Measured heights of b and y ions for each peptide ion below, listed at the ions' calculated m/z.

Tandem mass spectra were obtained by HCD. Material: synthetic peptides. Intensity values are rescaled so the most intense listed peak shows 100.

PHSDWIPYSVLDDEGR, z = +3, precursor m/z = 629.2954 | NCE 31
175.119	4 [y1]
232.140	10 [y2]
235.119	16 [b2]
312.132	1 [b5 2+]
322.151	3 [b3]
352.664	2 [y6 2+]
361.183	23 [y3]
368.674	5 [b6 2+]
417.201	7 [b7 2+]
437.178	13 [b4]
476.210	24 [y4]
575.772	21 [y10 2+]
591.237	60 [y5]
623.257	48 [b5]
704.321	82 [y6]
736.341	100 [b6]
803.389	25 [y7]
890.421	72 [y8]
996.457	6 [b8]
1053.485	25 [y9]
1083.489	6 [b9]
1150.537	25 [y10]
1182.558	5 [b10]

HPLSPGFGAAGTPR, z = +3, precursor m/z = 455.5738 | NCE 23
175.119	3 [y1]
235.119	6 [b2]
251.143	6 [y5 2+]
272.172	7 [y2]
286.661	6 [y6 2+]
295.158	2 [b6 2+]
315.172	5 [y7 2+]
348.203	1 [b3]
368.692	5 [b7 2+]
373.219	8 [y3]
388.706	4 [y8 2+]
397.203	57 [b8 2+]
417.217	10 [y9 2+]
430.241	100 [y4]
432.722	35 [b9 2+]
435.235	6 [b4]
468.240	11 [b10 2+]
501.278	89 [y5]
572.315	23 [y6]
589.309	42 [b6]
629.337	36 [y7]
736.378	20 [b7]
776.405	4 [y8]
793.399	62 [b8]
833.426	2 [y9]
864.436	25 [b9]

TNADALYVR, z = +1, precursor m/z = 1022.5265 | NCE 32
175.119	26 [y1]
216.098	5 [b2]
402.162	8 [b4]
437.251	5 [y3]
473.199	13 [b5]
586.283	10 [b6]
621.372	100 [y5]
736.399	4 [y6]
749.346	7 [b7]

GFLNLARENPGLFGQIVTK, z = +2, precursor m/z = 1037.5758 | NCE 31
147.113	28 [y1]
205.097	13 [b2]
248.160	90 [y2]
318.181	11 [b3]
347.229	63 [y3]
432.224	10 [b4]
460.313	32 [y4]
545.308	12 [b5]
556.796	1 [b10 2+]
585.307	24 [b11 2+]
588.372	7 [y5]
616.345	3 [b6]
641.849	29 [b12 2+]
645.393	31 [y6]
715.383	18 [b13 2+]
729.907	1 [y13 2+]
743.894	15 [b14 2+]
765.425	2 [y14 2+]
772.446	12 [b7]
792.461	24 [y7]
807.923	23 [b15 2+]
821.967	3 [y15 2+]
864.465	17 [b16 2+]
878.989	6 [y16 2+]
901.489	19 [b8]
905.545	6 [y8]
913.999	4 [b17 2+]
935.531	4 [y17 2+]
962.567	5 [y9]
964.523	4 [b18 2+]
1009.065	1 [y18 2+]
1015.532	100 [b9]
1059.620	32 [y10]
1112.585	6 [b10]
1169.606	14 [b11]
1173.663	6 [y11]
1282.690	47 [b12]
1429.759	19 [b13]
1486.780	9 [b14]
1529.844	4 [y14]
1614.839	10 [b15]
1727.923	8 [b16]
1826.991	5 [b17]

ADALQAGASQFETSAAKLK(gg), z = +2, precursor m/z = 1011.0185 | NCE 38
187.071	34 [b2]
258.108	100 [b3]
261.156	33 [y1]
371.193	16 [b4]
374.240	34 [y2]
499.251	10 [b5]
502.335	45 [y3]
570.288	5 [b6]
573.372	29 [y4]
644.409	12 [y5]
731.441	11 [y6]
832.489	13 [y7]
961.531	10 [y8]
1108.600	7 [y9]
1323.690	8 [y11]
1451.749	10 [y13]
1522.786	8 [y14]

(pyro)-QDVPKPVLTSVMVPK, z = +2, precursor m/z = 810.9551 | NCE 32
147.113	11 [y1]
244.166	100 [y2]
343.234	7 [y3]
423.187	1 [b4]
430.747	1 [b8 2+]
474.274	3 [y4]
481.271	2 [b9 2+]
535.818	5 [y10 2+]
551.282	1 [b5]
573.343	1 [y5]
599.865	2 [y11 2+]
648.391	6 [y12 2+]
660.375	2 [y6]
697.926	2 [y13 2+]
747.404	5 [b7]
761.423	4 [y7]
860.488	2 [b8]
874.507	4 [y8]
973.575	2 [y9]
1048.567	4 [b10]
1070.628	27 [y10]
1147.636	7 [b11]
1198.723	2 [y11]
1278.676	9 [b12]
1295.776	1 [y12]
1377.745	7 [b13]

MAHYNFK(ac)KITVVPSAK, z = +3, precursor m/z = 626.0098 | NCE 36
147.113	26 [y1]
218.150	16 [y2]
305.182	11 [y3]
340.144	30 [b3]
402.235	100 [y4]
501.303	20 [y5]
503.207	9 [b4]
588.305	2 [b9 2+]
600.372	10 [y6]
617.250	11 [b5]
701.419	30 [y7]
764.318	16 [b6]
768.943	3 [y13 2+]
786.424	6 [b13 2+]
814.503	18 [y8]
934.424	16 [b7]
942.598	8 [y9]
1062.519	2 [b8]

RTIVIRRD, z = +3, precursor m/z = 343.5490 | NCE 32
134.045	2 [y1]
223.627	2 [y3 2+]
258.156	37 [b2]
280.169	3 [y4 2+]
290.146	15 [y2]
329.703	7 [y5 2+]
370.250	16 [b6 2+]
371.240	100 [b3]
386.245	19 [y6 2+]
436.769	50 [y7 2+]
470.309	37 [b4]
583.393	8 [b5]
658.399	3 [y5]
739.494	3 [b6]

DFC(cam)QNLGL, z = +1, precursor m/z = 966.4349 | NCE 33
132.102	2 [y1]
189.123	5 [y2]
263.103	52 [b2]
302.207	6 [y3]
416.250	4 [y4]
423.133	100 [b3]
544.309	4 [y5]
551.192	30 [b4]
665.235	43 [b5]
778.319	47 [b6]
835.340	3 [b7]